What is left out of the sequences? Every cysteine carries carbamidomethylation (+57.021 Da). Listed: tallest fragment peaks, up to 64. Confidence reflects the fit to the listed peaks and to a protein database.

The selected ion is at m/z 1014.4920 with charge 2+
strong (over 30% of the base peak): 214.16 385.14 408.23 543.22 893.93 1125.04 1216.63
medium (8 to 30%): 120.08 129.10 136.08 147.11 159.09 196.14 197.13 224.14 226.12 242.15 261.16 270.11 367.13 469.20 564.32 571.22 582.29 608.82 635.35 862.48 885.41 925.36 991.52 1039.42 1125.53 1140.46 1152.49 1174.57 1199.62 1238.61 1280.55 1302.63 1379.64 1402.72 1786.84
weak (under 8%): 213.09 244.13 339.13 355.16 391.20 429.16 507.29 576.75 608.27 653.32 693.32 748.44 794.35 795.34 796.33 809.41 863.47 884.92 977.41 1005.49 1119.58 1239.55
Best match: QLPN[+0.9840]GDWPQENIAGVFNK (high, 95%)
Elemental formula: C91H134N24O29; Error: -2.7 ppm; Intensity explained: 71%; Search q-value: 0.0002; Protein: Lanosterol synthase (LSS, P48449); Location: 681-698; Taxon: Homo sapiens; Neutral mass: 2026.969 Da; Order not fixed by the main ion series: Q1-L2, P3-D6
Matched peaks: 120.08 F immonium | 129.10 y1-H2O | 147.11 y1 | 159.09 W immonium | 213.09 internal-PN[+0.9840] | 214.16 a2 | 224.14 b2-H2O | 226.12 internal-PQ | 242.15 b2 | 244.13 y2-NH3 | 261.16 y2 | 270.11 internal-PN[+0.9840]G | 355.16 internal-PQE | 385.14 internal-PN[+0.9840]GD | 391.20 y3-NH3 | 408.23 y3 | 469.20 internal-PQEN | 507.29 y4 | 564.32 y5 | 571.22 internal-PN[+0.9840]GDW | 582.29 internal-PQENI | 608.27 b6-H2O | 608.82 y11++ | 635.35 y6 | 653.32 internal-PQENIA | 748.44 y7 | 794.35 b7-H2O | 795.34 b7-NH3 | 862.48 y8 | 884.92 y16-H2O++ | 885.41 y16-NH3++ | 893.93 y16++ | 991.52 y9 | 1005.49 p-H2O++ | 1119.58 y10 | 1216.63 y11 | 1280.55 b11 | 1402.72 y12 | 1786.84 y16

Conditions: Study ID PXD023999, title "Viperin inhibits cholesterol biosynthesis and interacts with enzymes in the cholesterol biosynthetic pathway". Organism of origin: Homo sapiens. HEK293T lysates immunoprecipitated with anti-FLAG M2 magnetic beads; on-bead reduction, chloroacetamide alkylation and trypsin digestion; C18 desalting; nano-LC on a 50 cm PepMap C18 column over 180 min; Orbitrap Fusion, data-dependent CID, Top speed. Conditions of this sample: strain: HEK293T; material: cells; genotype: 3x-FLAG-viperin overexpression; treatment: anti-FLAG pull-down; extract: anti-FLAG immunoprecipitation. Proteins were proteolysed with trypsin. Peptides were fragmented with HCD and the spectra were recorded on Orbitrap Fusion.